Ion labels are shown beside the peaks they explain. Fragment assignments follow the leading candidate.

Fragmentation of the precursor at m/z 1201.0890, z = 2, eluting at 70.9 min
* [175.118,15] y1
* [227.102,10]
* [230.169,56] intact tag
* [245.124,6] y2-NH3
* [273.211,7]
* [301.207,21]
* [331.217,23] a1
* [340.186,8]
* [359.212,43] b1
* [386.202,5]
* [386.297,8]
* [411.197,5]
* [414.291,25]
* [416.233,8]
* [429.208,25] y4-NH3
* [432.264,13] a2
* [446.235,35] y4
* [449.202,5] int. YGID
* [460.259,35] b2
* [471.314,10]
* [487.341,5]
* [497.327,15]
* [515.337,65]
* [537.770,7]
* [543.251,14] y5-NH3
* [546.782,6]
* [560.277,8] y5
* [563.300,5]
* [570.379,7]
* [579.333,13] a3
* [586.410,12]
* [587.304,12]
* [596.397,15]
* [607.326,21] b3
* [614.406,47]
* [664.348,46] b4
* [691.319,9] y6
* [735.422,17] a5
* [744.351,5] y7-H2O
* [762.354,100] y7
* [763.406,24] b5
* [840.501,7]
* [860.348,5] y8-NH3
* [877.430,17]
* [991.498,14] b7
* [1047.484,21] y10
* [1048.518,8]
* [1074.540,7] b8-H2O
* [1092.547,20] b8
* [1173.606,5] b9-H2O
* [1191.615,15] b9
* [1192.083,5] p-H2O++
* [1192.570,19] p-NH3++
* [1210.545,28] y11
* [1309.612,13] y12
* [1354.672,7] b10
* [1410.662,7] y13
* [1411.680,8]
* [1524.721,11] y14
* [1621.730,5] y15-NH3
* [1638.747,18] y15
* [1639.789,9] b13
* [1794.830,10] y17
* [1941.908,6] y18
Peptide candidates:
1) [+229.1629]-ETFGVNNTVYGIDAMNPSSR, confident, 99%
Molecular formula: C100[13C]4H162N27[15N]O35S
Monoisotopic mass: 2400.1583 Da
Precursor error: +2.2 ppm
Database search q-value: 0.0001
Observed mass: 2400.163 Da
Stretches of unproven order: G11-D13, P17-S19

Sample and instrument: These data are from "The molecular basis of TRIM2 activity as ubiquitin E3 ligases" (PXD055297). Species in the dataset: Homo sapiens and Mus musculus. Sample conditions: method: TMT isobaric labelling, high pH reversed-phase fractionation, nanoLC-MS/MS DDA; fraction: fraction 11. Proteins were subjected to digestion with trypsin. Precursor fragmentation: HCD.